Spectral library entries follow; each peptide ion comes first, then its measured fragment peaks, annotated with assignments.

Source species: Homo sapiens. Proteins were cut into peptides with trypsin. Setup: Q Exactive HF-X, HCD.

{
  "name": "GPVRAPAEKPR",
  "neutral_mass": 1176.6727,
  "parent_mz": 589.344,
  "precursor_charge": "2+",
  "m_z": [84.04, 84.08, 86.10, 96.07, 101.07, 101.11, 102.06, 105.00, 105.83, 105.87, 110.07, 112.09, 115.03, 127.06, 129.10, 129.11, 130.09, 140.80, 140.81, 147.11, 155.08, 157.11, 173.13, 175.12, 175.58, 187.14, 198.13, 198.55, 201.12, 212.14, 215.14, 216.14, 221.15, 225.45, 225.50, 225.54, 225.83, 225.96, 232.14, 234.15, 243.11, 255.15, 258.15, 258.85, 258.91, 259.25, 259.37, 261.16, 272.17, 276.16, 300.19, 300.25, 300.69, 301.13, 352.18, 352.91, 353.09, 358.17, 363.19, 375.20, 400.27, 410.25, 420.03, 487.75, 507.31, 508.27, 508.58, 519.25, 529.19, 532.29, 546.29, 546.62, 571.32, 572.31, 573.98, 574.64, 580.33, 580.83, 583.65, 626.24, 626.44, 627.55, 659.26, 697.40, 768.44, 772.35, 773.34, 778.42, 793.39, 794.35, 860.45, 873.40, 901.40, 902.39, 906.52, 907.51, 1030.45, 1034.87, 1035.27, 1063.57],
  "RelativeIntensity": [12, 48, 44, 7, 16, 8, 27, 7, 8, 10, 14, 15, 7, 7, 100, 8, 22, 8, 8, 53, 12, 11, 10, 46, 7, 7, 8, 7, 7, 6, 12, 8, 19, 6, 8, 7, 7, 7, 7, 9, 8, 11, 24, 9, 6, 8, 8, 8, 12, 26, 7, 7, 8, 7, 8, 7, 8, 7, 8, 18, 24, 7, 7, 7, 7, 12, 8, 7, 6, 19, 15, 14, 10, 23, 8, 8, 10, 90, 8, 7, 7, 8, 32, 16, 8, 10, 7, 26, 8, 8, 7, 7, 24, 15, 12, 9, 10, 7, 7, 11],
  "ion": ["imm(E-H2O)", "imm(K-NH3)", "", "", "", "imm(K)", "imm(E)", "", "", "", "", "imm(R-NH3)", "", "", "", "imm(R)", "", "", "", "", "b2", "y1-H2O", "", "y1", "", "", "", "", "", "", "", "", "", "", "", "", "", "", "b5-H2O^2", "", "", "y2-NH3", "", "", "", "", "", "", "y2", "", "", "", "", "", "", "", "", "", "", "", "y3", "b4", "", "", "", "", "", "", "", "", "", "", "", "", "", "", "precursor-H2O^2", "precursor-NH3^2", "", "", "", "", "", "y6", "y7", "", "", "b8", "", "", "", "", "", "", "b9", "y8-NH3", "", "", "", ""]
}
Match confidence: confident

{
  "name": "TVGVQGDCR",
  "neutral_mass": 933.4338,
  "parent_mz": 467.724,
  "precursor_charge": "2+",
  "m_z": [70.07, 70.07, 72.08, 74.06, 78.53, 84.05, 84.08, 86.10, 88.01, 88.06, 88.22, 97.74, 101.07, 102.06, 104.05, 110.07, 112.09, 115.09, 115.10, 120.08, 120.61, 127.09, 128.11, 129.10, 129.11, 130.09, 136.08, 138.06, 141.10, 143.12, 147.11, 155.08, 157.10, 157.13, 158.09, 171.11, 173.13, 175.12, 175.79, 183.11, 187.14, 198.45, 199.11, 199.18, 201.12, 215.14, 219.08, 221.15, 225.82, 227.18, 230.15, 237.16, 240.13, 242.11, 246.16, 258.14, 259.23, 259.34, 272.17, 275.21, 276.17, 278.13, 299.81, 300.16, 300.23, 306.15, 327.20, 329.22, 352.88, 353.06, 419.88, 439.21, 446.57, 450.17, 458.73, 473.31, 474.24, 507.10, 508.24, 531.27, 546.26, 547.29, 548.30, 561.20, 578.23, 586.84, 627.05, 643.37, 643.88, 677.30, 688.33, 693.31, 707.36, 734.32, 765.39, 780.36, 792.41, 792.71, 796.43, 813.46],
  "RelativeIntensity": [24, 2, 17, 8, 5, 5, 16, 67, 2, 2, 2, 2, 12, 3, 2, 22, 5, 4, 2, 9, 2, 11, 3, 42, 2, 5, 7, 6, 2, 2, 14, 7, 5, 2, 3, 2, 100, 18, 2, 2, 9, 2, 2, 14, 24, 3, 3, 5, 3, 3, 2, 4, 3, 2, 21, 12, 2, 2, 2, 3, 2, 19, 2, 2, 2, 4, 3, 2, 2, 2, 3, 2, 2, 5, 2, 8, 3, 2, 2, 2, 3, 5, 2, 2, 12, 3, 2, 2, 2, 2, 8, 2, 3, 36, 3, 5, 2, 2, 2, 2],
  "ion": ["", "", "imm(V)", "a1", "", "imm(Q-NH3)", "", "", "", "", "", "", "imm(Q)", "", "", "", "imm(R-NH3)", "", "", "", "", "", "", "", "imm(R)", "", "", "", "", "", "", "", "", "", "y1-NH3", "", "a2", "y1", "", "b2-H2O", "", "", "", "", "b2", "", "", "", "", "", "a3", "", "b3-H2O", "", "", "b3", "", "", "", "", "", "y2", "", "", "", "", "", "", "", "", "", "", "", "y4", "", "", "", "", "", "", "", "", "", "", "y5", "", "", "", "", "y6", "", "", "", "y7", "", "", "", "", "", ""]
}
Match confidence: confident

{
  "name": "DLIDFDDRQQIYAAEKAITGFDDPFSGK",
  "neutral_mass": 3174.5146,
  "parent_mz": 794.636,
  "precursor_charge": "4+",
  "m_z": [221.53, 229.10, 229.12, 235.11, 240.13, 256.13, 258.14, 258.76, 291.16, 300.08, 327.17, 342.20, 343.20, 352.39, 352.94, 398.20, 400.22, 419.36, 420.08, 457.22, 481.24, 482.24, 485.28, 499.24, 507.54, 509.73, 535.20, 535.29, 552.27, 581.28, 626.57, 626.78, 650.31, 657.87, 669.35, 692.34, 709.36, 757.35, 765.35, 771.43, 777.39, 779.94, 791.89, 792.56, 814.45, 819.73, 820.40, 826.39, 827.39, 847.41, 858.40, 858.75, 882.92, 885.50, 886.50, 907.10, 907.43, 908.93, 909.44, 945.45, 965.47, 969.43, 978.48, 983.13, 984.56, 997.49, 1009.04, 1018.46, 1035.06, 1035.48, 1037.32, 1055.60, 1070.48, 1093.01, 1118.51, 1131.54, 1150.52, 1183.54, 1207.55, 1246.56, 1247.56, 1254.57, 1255.59, 1323.59, 1409.28, 1452.63, 1453.66, 1582.76, 1871.78, 2029.09, 2034.19, 3164.46, 3168.67, 3174.18, 3181.48],
  "RelativeIntensity": [13, 7, 100, 9, 10, 15, 5, 7, 17, 5, 23, 18, 5, 5, 5, 12, 8, 6, 6, 7, 12, 6, 6, 5, 4, 6, 7, 84, 21, 9, 5, 8, 12, 7, 11, 8, 5, 5, 5, 6, 5, 8, 7, 5, 17, 5, 7, 14, 17, 6, 7, 6, 16, 10, 12, 9, 18, 15, 16, 29, 7, 22, 6, 16, 7, 9, 6, 16, 6, 7, 7, 12, 34, 6, 5, 7, 14, 20, 9, 7, 7, 21, 13, 6, 8, 8, 7, 6, 14, 7, 5, 4, 6, 6, 5],
  "ion": ["", "", "b2", "", "", "", "", "", "y3", "", "", "b3", "AITG internal", "", "", "", "AAEK internal", "", "", "b4", "", "", "", "", "", "", "", "y5", "", "", "", "", "y6", "", "", "", "", "", "y7", "", "", "", "y15^2", "", "", "y22^3", "", "", "y16^2", "", "", "", "", "", "", "y24^3", "", "y17^2", "", "y25^3", "y18^2", "y9", "", "y26^3", "", "", "", "", "", "", "", "", "y10", "", "b9", "", "", "y11", "", "b10", "b10 isotope", "y12", "", "", "", "", "", "y15", "", "", "", "", "", "", ""]
}
Match confidence: confident